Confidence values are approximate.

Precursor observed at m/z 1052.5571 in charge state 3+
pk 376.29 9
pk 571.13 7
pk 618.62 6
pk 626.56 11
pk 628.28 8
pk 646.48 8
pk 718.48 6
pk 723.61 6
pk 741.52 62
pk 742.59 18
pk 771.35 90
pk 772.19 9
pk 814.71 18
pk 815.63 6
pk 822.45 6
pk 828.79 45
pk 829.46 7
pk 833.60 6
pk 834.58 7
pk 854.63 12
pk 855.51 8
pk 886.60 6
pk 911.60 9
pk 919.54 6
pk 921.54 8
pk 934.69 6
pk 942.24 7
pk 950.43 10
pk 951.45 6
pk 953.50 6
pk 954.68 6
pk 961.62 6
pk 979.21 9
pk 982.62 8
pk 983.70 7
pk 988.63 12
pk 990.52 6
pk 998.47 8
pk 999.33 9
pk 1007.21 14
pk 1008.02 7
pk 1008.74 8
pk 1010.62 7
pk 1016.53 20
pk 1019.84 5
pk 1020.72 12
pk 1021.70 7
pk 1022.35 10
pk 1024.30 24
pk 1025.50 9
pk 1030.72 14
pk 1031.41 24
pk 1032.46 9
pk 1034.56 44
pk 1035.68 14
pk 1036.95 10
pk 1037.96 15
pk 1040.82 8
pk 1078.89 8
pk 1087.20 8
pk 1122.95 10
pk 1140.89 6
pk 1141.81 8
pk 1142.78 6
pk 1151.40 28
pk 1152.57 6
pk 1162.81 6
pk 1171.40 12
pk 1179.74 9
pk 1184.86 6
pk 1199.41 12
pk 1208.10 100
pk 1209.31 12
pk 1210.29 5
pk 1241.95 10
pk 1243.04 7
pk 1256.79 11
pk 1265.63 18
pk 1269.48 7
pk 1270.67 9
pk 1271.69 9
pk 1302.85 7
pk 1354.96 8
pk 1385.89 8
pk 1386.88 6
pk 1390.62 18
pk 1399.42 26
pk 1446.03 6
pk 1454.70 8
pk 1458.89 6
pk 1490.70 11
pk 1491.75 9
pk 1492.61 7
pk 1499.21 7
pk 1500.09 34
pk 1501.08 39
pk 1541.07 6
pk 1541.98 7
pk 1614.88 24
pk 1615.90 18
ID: [TMT6plex]-EGPIDLGAC[Carbamidomethyl]NQ[Deamidated]DDWITAVRPVIEK[TMT6plex] [possible] / [TMT6plex]-EGPIDLGAC[Carbamidomethyl]N[Deamidated]QDDWITAVRPVIEK[TMT6plex] [unlikely]
The peaks do not settle the modification site.
Neutral mass: 3154.649 Da
Identified fragments, taking the likeliest candidate:
y(1)	376.29
y(8)++	571.13
y(3)	618.62
b(4)	626.56
b(5)-H2O	723.61
b(5)	741.52
b(5) isotope	742.59
y(11)++	771.35
y(5)	814.71
y(5) isotope	815.63
y(12)++	828.79
b(6)	854.63
b(6) isotope	855.51
b(7)	911.60
b(8)	982.62
b(16)++	1008.74
y(16)-H2O++	1078.89
y(8)-H2O or y(17)++	1122.95
y(8)	1140.89
y(19)-H2O++	1199.41
y(19)++	1208.10
y(9)	1241.95
y(9) isotope	1243.04
b(10)	1256.79
y(20)++	1265.63
y(10)	1354.96
b(11)	1385.89
b(11) isotope	1386.88
y(23)-H2O++ or b(23)++	1390.62
y(23)++	1399.42
b(12)	1501.08
y(11)	1541.07
y(11) isotope	1541.98

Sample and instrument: Sample source (organism): Mus musculus. Recorded for this sample: strain: NIH3T3; material: cell lysate; extract: biotinylated 20(S)-hydroxycholesterol probe pulldown; method: TMT10plex labelling, real-time search. Protease: trypsin. The experiment used CID for fragmentation. Fragment tolerance: 0.5 m/z.